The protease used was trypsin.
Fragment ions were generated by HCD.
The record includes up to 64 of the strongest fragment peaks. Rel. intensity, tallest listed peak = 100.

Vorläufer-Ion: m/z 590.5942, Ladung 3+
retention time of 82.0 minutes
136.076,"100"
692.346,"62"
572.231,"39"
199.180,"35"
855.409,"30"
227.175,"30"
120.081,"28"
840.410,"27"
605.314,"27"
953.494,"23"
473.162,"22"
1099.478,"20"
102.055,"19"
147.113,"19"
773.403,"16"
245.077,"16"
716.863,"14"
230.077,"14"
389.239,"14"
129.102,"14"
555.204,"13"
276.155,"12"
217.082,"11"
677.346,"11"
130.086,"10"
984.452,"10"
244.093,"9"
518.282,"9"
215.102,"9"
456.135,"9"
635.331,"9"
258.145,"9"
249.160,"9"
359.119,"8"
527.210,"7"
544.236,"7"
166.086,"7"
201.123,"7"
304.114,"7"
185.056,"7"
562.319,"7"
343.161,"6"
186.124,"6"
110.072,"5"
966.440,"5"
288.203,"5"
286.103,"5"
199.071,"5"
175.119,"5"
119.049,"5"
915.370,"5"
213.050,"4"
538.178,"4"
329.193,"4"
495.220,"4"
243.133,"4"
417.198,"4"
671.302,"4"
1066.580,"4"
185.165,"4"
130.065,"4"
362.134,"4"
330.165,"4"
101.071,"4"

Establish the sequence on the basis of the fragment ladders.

With a charge of 3+, the precursor at m/z 590.5942 amounts to 1768.761 Da as a neutral molecule.

y ladder (C-terminus first), start = water + proton (19.018):
y1 147.113: +128.095 = K
y2 276.155: +129.042 = E
y3 389.239: +113.084 = L/I
y4 518.282: +129.043 = E
y5 605.314: +87.032 = S
y6 692.346: +87.032 = S
y7 855.409: +163.063 = Y
y8 984.452: +129.043 = E
y9 1099.478: +115.026 = maybe D
From the final y ion to the full peptide (MH+): 670.29 = a gap, left open

Stepping through the b ions from the N-terminus, beginning from a proton (1.007):
b2 230.077: +229.070 = a mass that would fit D + N
b3 359.119: +129.042 = E
b4 473.162: +114.043 = N
b5 572.231: +99.069 = V
b6 671.302: +99.071 = V
b8 915.370: +244.068 = a mass that would fit D + E

Partial sequence: [229.070 Da]ENVV[115.026 Da]EYSSELEK. L is written for L/I.

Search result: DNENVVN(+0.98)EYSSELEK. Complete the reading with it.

229.070 Da is DN, whose residues add up to 229.070.
115.026 Da is N(+0.98), whose residues add up to 115.027.
The whole peptide comes to 1768.764 Da, against 1768.761 measured.

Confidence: 99%
Ion assignments:
immonium E: 102.055
y_1-H2O: 129.102
y_1-NH3: 130.086
immonium Y: 136.076
y_1: 147.113
int. SE-H2O: 199.071
b_2-NH3: 213.050
int. VN(+0.98): 215.102
int. SE: 217.082
b_2: 230.077
int. EL: 243.133
int. NE: 244.093
int. N(+0.98)E: 245.077
y_2-H2O: 258.145
y_2: 276.155
int. SSE-H2O: 286.103
int. SSE: 304.114
int. SEL: 330.165
int. ENV: 343.161
b_3: 359.119
y_3: 389.239
int. SSEL: 417.198
b_4-NH3: 456.135
b_4: 473.162
y_4: 518.282
a_5: 544.236
b_5-NH3: 555.204
b_5: 572.231
y_5: 605.314
b_6: 671.302
y_6: 692.346
y_7: 855.409
b_8: 915.370
y_8-H2O: 966.440
y_8: 984.452
y_9: 1099.478